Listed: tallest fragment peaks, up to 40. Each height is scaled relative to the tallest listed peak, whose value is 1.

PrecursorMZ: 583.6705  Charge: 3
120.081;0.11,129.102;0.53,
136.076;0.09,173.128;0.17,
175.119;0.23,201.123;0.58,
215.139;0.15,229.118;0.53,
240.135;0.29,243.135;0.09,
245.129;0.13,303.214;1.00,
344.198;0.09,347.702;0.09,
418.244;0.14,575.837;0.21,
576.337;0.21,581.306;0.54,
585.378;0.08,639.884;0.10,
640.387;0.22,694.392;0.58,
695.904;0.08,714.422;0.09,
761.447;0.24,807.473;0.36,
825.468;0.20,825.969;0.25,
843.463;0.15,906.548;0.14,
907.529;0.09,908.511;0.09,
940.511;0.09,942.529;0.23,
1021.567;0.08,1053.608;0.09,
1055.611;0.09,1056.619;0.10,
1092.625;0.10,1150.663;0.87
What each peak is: 175.12: y(1) | 303.21: y(2) | 418.24: y(3) | 581.31: y(4) | 694.39: y(5) | 347.70: y(5)++ | 807.47: y(6) | 906.55: y(7) | 1053.61: y(8) | 1150.66: y(9) | 575.84: y(9)++ | 639.88: y(10)++ | 825.47: y(13)++ | 229.12: b(2) | 843.46: b(7) | 942.53: b(8) | 1055.61: b(9) | 576.34: b(10)-NH3++ | 201.12: a(2) | 215.14: int(EL-CO) | 243.14: int(EL) | 245.13: int(PF) | 344.20: int(PFV) | 120.08: imm(F) | 136.08: imm(Y) | 825.97: y(13)++ M+1 | 1056.62: b(9) M+1
Peptide: VELEKPFVLLYDKR
Confidence in the match: confident, 99%
Other possibilities: none close
Precursor error: +1.4 ppm; Backbone bonds with an ion: 12 of 13; Observed mass: 1747.990 Da

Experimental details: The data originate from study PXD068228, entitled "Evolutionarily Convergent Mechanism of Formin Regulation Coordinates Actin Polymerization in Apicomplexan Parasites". The sample originates from Toxoplasma gondii ME49. Protease: trypsin. The instrument in this experiment was Orbitrap Eclipse.